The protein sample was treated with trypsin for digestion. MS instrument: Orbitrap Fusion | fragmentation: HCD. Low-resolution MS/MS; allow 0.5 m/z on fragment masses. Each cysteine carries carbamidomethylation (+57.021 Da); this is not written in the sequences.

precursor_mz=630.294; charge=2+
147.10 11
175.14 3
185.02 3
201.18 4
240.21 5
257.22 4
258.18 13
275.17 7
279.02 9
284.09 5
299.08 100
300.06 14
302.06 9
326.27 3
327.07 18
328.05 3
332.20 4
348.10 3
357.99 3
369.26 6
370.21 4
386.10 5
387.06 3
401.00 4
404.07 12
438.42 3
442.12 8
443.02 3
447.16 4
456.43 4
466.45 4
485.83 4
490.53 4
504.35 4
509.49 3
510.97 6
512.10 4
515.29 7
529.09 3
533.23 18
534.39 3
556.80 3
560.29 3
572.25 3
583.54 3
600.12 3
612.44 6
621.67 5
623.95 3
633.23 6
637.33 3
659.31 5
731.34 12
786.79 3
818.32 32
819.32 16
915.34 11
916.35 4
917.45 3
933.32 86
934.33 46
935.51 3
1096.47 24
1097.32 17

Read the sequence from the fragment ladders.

Precursor record: m/z 630.294 | charge 2+ | neutral mass 1258.573 Da.

Reading the y ions from the C-terminus, with water plus a proton (19.018) as the start:
y1 147.10: +128.08 = K/Q
y2 275.17: +128.07 = K/Q
y3 404.07: +128.90 = E
y4 533.23: +129.16 = E
y6 731.34: +198.11 = a gap that fits P + T, or V + V (order open)
y7 818.32: +86.98 = S
y8 933.32: +115.00 = D
y9 1096.47: +163.15 = Y
Beyond the last y ion, up to the whole peptide (MH+): 163.11 = Y

The b ions, taken from the N-terminus, build up from a proton (1.007):
b2 327.07: +326.06 = perhaps Y + Y
b3 442.12: +115.05 = D
b4 529.09: +86.97 = S

That gives YYDS(198.11 Da)EE(K/Q)(K/Q); these steps do not settle the rest.

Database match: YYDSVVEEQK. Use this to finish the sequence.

198.11 = VV (calculated 198.137)
Calculated mass 1258.572 Da; observed 1258.573 Da.

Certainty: 99%
Labelled peaks: 147.10 (y_1) | 275.17 (y_2) | 404.07 (y_3) | 533.23 (y_4) | 731.34 (y_6) | 818.32 (y_7) | 933.32 (y_8) | 1096.47 (y_9) | 327.07 (b_2) | 442.12 (b_3) | 529.09 (b_4) | 258.18 (y_2-NH3) | 386.10 (y_3-H2O) | 515.29 (y_4-H2O) | 915.34 (y_8-H2O) | 299.08 (a_2) | 534.39 (y_4 iso1) | 819.32 (y_7 iso1) | 934.33 (y_8 iso1) | 1097.32 (y_9 iso1)